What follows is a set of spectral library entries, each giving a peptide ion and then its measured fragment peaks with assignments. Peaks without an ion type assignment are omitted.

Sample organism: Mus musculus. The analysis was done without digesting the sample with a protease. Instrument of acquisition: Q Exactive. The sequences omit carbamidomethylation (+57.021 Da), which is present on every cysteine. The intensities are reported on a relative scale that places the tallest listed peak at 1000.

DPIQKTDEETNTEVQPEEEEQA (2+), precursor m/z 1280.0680
m_z 101.071 | relInt 19 | annotation imm(Q)
m_z 102.056 | relInt 12 | annotation imm(E)
m_z 199.108 | relInt 17 | annotation PE-CO internal
m_z 201.087 | relInt 55 | annotation y2-NH3+
m_z 213.087 | relInt 35 | annotation b2+
m_z 218.113 | relInt 79 | annotation y2+
m_z 227.103 | relInt 68 | annotation PE internal
m_z 240.098 | relInt 65 | annotation EQ-H2O internal
m_z 241.082 | relInt 56 | annotation EE-H2O internal
m_z 257.161 | relInt 18 | annotation QK internal
m_z 258.108 | relInt 28 | annotation EQ internal
m_z 259.092 | relInt 62 | annotation EE internal
m_z 326.171 | relInt 46 | annotation b3+
m_z 329.146 | relInt 36 | annotation y3-H2O+
m_z 330.130 | relInt 18 | annotation y3-NH3+
m_z 338.134 | relInt 31 | annotation PEE-H2O internal
m_z 347.157 | relInt 29 | annotation y3+
m_z 356.144 | relInt 111 | annotation PEE internal
m_z 369.141 | relInt 45 | annotation EEQ-H2O internal
m_z 370.125 | relInt 46 | annotation EEE-H2O internal
m_z 387.152 | relInt 27 | annotation EEQ internal
m_z 388.134 | relInt 62 | annotation EEE internal
m_z 454.229 | relInt 72 | annotation b4+
m_z 458.190 | relInt 21 | annotation y4-H2O+
m_z 476.199 | relInt 18 | annotation y4+
m_z 485.188 | relInt 162 | annotation PEEE internal
m_z 516.191 | relInt 20 | annotation EEEQ internal
m_z 582.323 | relInt 24 | annotation b5+
m_z 605.244 | relInt 30 | annotation y5+
m_z 614.229 | relInt 209 | annotation PEEEE internal
m_z 683.372 | relInt 51 | annotation b6+
m_z 742.287 | relInt 274 | annotation PEEEEQ internal
m_z 742.830 | relInt 12 | annotation b13-NH3++
m_z 798.398 | relInt 46 | annotation b7+
m_z 813.323 | relInt 79 | annotation y7-H2O+
m_z 814.313 | relInt 103 | annotation y7-NH3+
m_z 831.336 | relInt 1000 | annotation y7+
m_z 927.441 | relInt 42 | annotation b8+
m_z 941.380 | relInt 161 | annotation y8-H2O+
m_z 959.393 | relInt 203 | annotation y8+
m_z 1056.482 | relInt 58 | annotation b9+
m_z 1157.529 | relInt 54 | annotation b10+
m_z 1187.500 | relInt 17 | annotation y10+
m_z 1254.558 | relInt 17 | annotation b11-NH3+
m_z 1271.575 | relInt 93 | annotation b11+
m_z 1372.614 | relInt 34 | annotation b12+
m_z 1501.673 | relInt 89 | annotation b13+
m_z 1503.652 | relInt 18 | annotation y13+
m_z 1582.727 | relInt 55 | annotation b14-H2O+
m_z 1600.734 | relInt 230 | annotation b14+
m_z 1710.772 | relInt 125 | annotation b15-H2O+
m_z 1728.786 | relInt 491 | annotation b15+
Confidence: 0.99

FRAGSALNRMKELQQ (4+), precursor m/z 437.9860
m_z 101.069 | relInt 187 | annotation imm(Q)
m_z 102.055 | relInt 246 | annotation imm(E)
m_z 120.081 | relInt 1000 | annotation imm(F)
m_z 129.066 | relInt 120 | annotation y1-H2O+
m_z 130.050 | relInt 639 | annotation y1-NH3+
m_z 131.081 | relInt 89 | annotation SA-CO internal
m_z 147.076 | relInt 467 | annotation y1+
m_z 157.134 | relInt 69 | annotation AL-CO internal
m_z 159.077 | relInt 35 | annotation SA internal
m_z 185.129 | relInt 40 | annotation AL internal
m_z 242.150 | relInt 57 | annotation LQ internal
m_z 251.130 | relInt 34 | annotation b5-H2O++
m_z 257.124 | relInt 93 | annotation y2-H2O+
m_z 258.108 | relInt 164 | annotation y2-NH3+
m_z 260.138 | relInt 37 | annotation b5++
m_z 286.649 | relInt 53 | annotation b6-H2O++
m_z 287.150 | relInt 242 | annotation b2-NH3+
m_z 304.176 | relInt 144 | annotation b2+
m_z 375.216 | relInt 41 | annotation b3+
m_z 404.240 | relInt 40 | annotation a4+
m_z 432.236 | relInt 252 | annotation b4+
m_z 478.762 | relInt 45 | annotation b9-NH3++
m_z 501.258 | relInt 249 | annotation b5-H2O+
m_z 519.266 | relInt 396 | annotation b5+
m_z 562.307 | relInt 436 | annotation a6+
m_z 571.803 | relInt 252 | annotation y9-NH3++
m_z 572.301 | relInt 312 | annotation b6-H2O+
m_z 590.304 | relInt 677 | annotation b6+
m_z 659.338 | relInt 103 | annotation y11++
m_z 681.353 | relInt 124 | annotation b12++
m_z 728.887 | relInt 39 | annotation b13-H2O++
m_z 973.536 | relInt 246 | annotation b9+
m_z 1029.515 | relInt 284 | annotation y8-NH3+
m_z 1046.538 | relInt 362 | annotation y8+
m_z 1104.575 | relInt 454 | annotation b10+
m_z 1159.629 | relInt 489 | annotation y9+
m_z 1213.636 | relInt 225 | annotation y10-NH3+
m_z 1230.661 | relInt 197 | annotation y10+
m_z 1232.666 | relInt 340 | annotation b11+
m_z 1343.692 | relInt 466 | annotation b12-H2O+
m_z 1584.836 | relInt 243 | annotation b14-H2O+
m_z 1602.841 | relInt 271 | annotation b14+
Confidence: 0.99

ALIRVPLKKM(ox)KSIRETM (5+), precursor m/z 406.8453
m_z 104.053 | relInt 43 | annotation imm(M)
m_z 150.058 | relInt 54 | annotation y1+
m_z 157.134 | relInt 219 | annotation a2+
m_z 185.129 | relInt 48 | annotation b2+
m_z 270.193 | relInt 20 | annotation IR internal
m_z 369.261 | relInt 47 | annotation IRV internal
m_z 383.277 | relInt 17 | annotation LIR internal
m_z 454.313 | relInt 19 | annotation b4+
m_z 536.249 | relInt 20 | annotation y4+
m_z 649.333 | relInt 32 | annotation y5+
m_z 736.364 | relInt 49 | annotation y6+
m_z 947.493 | relInt 10 | annotation y8-CH4SO+
m_z 1075.589 | relInt 36 | annotation y9-CH4SO+
m_z 1203.684 | relInt 47 | annotation y10-CH4SO+
m_z 1267.687 | relInt 86 | annotation y10+
m_z 1316.765 | relInt 20 | annotation y11-CH4SO+
m_z 1380.767 | relInt 41 | annotation y11+
m_z 1477.817 | relInt 141 | annotation y12+
m_z 1828.073 | relInt 137 | annotation y15-H2O+
m_z 1846.076 | relInt 1000 | annotation y15+
m_z 1895.158 | relInt 279 | annotation y16-CH4SO+
m_z 1959.159 | relInt 607 | annotation y16+
Confidence: 0.99